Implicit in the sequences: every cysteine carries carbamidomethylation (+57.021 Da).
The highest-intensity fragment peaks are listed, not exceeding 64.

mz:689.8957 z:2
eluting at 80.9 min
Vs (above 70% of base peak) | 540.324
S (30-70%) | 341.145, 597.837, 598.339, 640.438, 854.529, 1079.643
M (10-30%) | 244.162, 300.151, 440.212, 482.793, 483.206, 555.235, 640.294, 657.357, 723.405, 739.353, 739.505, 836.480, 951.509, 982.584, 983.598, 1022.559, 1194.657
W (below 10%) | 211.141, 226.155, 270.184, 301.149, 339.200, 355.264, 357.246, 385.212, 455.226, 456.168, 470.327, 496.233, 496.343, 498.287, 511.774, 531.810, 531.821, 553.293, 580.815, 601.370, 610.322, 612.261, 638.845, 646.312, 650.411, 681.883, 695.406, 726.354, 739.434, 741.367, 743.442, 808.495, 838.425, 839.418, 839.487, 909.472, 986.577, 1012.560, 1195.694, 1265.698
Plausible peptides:
  LADPQDVGLLLPK, 99%
Elemental formula: C63H107N15O19
Error: -7.2 ppm
Explained intensity: 67%
Bonds covered: 10 of 12
Protein match: Gastric triacylglycerol lipase (LIPF, P07098)
Protein positions: 345-357
Observed mass: 1377.777 Da
Fragment ions:
ion	m/z
y(2)	244.16
y(3)	357.25
y(4)	470.33
y(6)	640.44
y(7)	739.51
y(8)	854.53
y(9)	982.58
y(10)	1079.64
y(10) 2+	540.32
y(11)	1194.66
y(11) 2+	597.84
y(12)	1265.70
b(3)	300.15
b(6)	640.29
b(7)	739.35
b(9)	909.47
b(10)	1022.56
y(2)-H2O	226.16
y(9)-H2O 2+	482.79
y(10)-NH3 2+	531.81
internal LP	211.14
internal DPQ	341.15
internal PQDV	440.21
internal DPQD	456.17
y(11) 2+ isotope	598.34

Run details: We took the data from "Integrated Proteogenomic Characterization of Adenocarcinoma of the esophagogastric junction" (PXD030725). Sample species: Homo sapiens. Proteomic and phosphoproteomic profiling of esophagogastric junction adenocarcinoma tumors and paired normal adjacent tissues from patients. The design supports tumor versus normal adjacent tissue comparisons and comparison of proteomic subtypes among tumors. Recorded for this sample: material: esophagogastric junction tissue. Digestion of the proteins employed trypsin. Mass spectrometer used: autoflex.